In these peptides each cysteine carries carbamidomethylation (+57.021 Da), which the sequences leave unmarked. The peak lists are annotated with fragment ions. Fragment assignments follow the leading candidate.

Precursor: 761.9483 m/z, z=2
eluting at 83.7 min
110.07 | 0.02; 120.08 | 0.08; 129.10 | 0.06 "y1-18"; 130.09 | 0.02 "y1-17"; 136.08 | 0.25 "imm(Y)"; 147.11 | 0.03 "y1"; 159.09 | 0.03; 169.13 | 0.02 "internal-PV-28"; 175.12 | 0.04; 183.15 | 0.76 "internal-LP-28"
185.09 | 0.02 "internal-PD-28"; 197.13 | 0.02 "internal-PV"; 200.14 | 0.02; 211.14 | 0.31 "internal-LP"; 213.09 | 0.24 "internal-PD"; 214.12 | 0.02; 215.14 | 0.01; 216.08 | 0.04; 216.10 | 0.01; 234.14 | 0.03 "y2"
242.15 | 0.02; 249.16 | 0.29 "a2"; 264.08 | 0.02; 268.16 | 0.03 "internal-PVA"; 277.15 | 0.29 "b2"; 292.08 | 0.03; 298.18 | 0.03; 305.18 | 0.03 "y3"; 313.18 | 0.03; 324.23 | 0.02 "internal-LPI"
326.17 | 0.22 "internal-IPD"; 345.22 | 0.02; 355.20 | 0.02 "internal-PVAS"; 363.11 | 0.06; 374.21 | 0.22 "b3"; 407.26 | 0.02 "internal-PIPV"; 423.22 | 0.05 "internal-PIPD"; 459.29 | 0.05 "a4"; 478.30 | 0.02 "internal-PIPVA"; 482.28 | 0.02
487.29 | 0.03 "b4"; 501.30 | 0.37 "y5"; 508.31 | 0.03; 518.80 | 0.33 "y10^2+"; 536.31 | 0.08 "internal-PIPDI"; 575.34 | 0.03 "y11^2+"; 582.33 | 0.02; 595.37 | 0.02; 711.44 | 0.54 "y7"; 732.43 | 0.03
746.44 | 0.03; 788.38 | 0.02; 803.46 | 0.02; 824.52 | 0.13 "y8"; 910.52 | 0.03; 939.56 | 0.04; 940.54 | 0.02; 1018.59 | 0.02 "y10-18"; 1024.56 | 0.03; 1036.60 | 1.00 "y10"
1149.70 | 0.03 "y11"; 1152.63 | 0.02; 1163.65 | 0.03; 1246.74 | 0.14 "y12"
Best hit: YLPIPDIPIPVASK (almost certain)
PTMs: none | Chemical formula: C74H119N15O19 | Calculated monoisotopic mass: 1521.8807 Da | Bond coverage: 9 of 13 | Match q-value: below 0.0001 | Neutral mass: 1521.882 Da | Order taken from the database: Y1-L2, P5-D6, P8-I9, P10-V11
Another precursor seems to contribute: CMALAQLLTEQNFPAIGIHR, charge 3, m/z 761.73; its peaks: 175.12 is y1; 292.08 is b2; 363.11 is b3; 482.28 is y4; 595.37 is y5; 788.38 is b7; 910.52 is y8; 1152.63 is y10

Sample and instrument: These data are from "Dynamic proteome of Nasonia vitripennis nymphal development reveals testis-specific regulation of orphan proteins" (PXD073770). The origin of the sample is Nasonia vitripennis. enzyme=trypsin. The mass spectrometer was Q Exactive HF.